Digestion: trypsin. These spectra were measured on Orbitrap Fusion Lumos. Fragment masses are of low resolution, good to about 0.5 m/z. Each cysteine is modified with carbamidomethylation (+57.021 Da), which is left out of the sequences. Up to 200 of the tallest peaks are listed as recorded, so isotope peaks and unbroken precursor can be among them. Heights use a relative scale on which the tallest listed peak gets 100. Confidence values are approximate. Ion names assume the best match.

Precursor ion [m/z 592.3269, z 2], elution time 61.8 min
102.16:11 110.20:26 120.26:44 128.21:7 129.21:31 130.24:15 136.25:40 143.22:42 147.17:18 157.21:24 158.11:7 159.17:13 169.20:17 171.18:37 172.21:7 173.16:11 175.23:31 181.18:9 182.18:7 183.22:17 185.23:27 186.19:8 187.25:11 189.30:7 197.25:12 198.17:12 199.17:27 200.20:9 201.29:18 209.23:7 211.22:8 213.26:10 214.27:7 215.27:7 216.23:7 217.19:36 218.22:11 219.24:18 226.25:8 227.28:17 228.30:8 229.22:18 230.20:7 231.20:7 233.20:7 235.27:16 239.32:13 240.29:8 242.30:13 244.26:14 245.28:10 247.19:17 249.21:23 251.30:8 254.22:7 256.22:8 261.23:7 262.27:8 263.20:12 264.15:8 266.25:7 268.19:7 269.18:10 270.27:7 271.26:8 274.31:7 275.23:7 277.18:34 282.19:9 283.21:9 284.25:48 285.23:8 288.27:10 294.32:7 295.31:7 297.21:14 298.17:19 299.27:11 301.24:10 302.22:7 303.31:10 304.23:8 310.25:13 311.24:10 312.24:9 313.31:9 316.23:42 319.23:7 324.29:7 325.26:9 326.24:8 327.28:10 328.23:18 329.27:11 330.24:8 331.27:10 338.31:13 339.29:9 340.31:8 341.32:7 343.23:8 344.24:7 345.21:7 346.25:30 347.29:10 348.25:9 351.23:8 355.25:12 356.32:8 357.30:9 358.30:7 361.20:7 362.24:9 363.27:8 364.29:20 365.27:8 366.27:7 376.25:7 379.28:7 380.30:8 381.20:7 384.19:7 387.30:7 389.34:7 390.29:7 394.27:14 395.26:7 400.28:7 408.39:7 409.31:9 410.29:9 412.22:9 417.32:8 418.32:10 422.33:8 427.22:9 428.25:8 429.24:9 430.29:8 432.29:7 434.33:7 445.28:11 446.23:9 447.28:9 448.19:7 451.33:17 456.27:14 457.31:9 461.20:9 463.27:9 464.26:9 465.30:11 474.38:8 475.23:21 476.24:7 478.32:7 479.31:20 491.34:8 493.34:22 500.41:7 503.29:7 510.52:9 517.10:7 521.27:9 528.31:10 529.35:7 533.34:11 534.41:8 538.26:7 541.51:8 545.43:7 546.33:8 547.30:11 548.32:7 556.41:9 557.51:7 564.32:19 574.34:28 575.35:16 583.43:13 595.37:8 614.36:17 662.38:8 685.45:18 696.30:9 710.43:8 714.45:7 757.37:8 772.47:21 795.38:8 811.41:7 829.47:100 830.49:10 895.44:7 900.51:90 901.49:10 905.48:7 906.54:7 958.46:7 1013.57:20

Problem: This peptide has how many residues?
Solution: Its length is 11 residues.

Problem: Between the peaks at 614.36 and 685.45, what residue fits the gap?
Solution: The gap comes to 71.09. The residue that fits is alanine (A), residue mass 71.04.

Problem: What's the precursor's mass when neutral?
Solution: The expression (m/z − 1.00728) × 2 evaluates to 1182.639 Da.

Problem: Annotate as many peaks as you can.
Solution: 175.23 y1 | 338.31 y2 | 451.33 y3 | 614.36 y4 | 685.45 y5 | 772.47 y6 | 829.47 y7 | 900.51 y8 | 1013.57 y9 | 171.18 b2 | 284.25 b3 | 355.25 b4 | 412.22 b5 | 434.33 y3-NH3 | 811.41 y7-H2O | 266.25 b3-H2O | 394.27 b5-H2O | 143.22 a2 | 256.22 a3 | 327.28 a4 | 583.43 prec-H2O^2 | 136.25 Imm-Y | 830.49 y7 13C | 901.49 y8 13C

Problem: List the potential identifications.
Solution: GLLAGSAYLYR
Assignment confidence: confident, 99%
Other contenders: n/a

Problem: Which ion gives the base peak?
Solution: The ion y7 gives the peak at m/z 829.47; it corresponds to the last 7 residues (GSAYLYR), charge 1+.

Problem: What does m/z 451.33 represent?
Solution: Peak at m/z 451.33, assigned y3: the last 3 residues (LYR), charge 1+.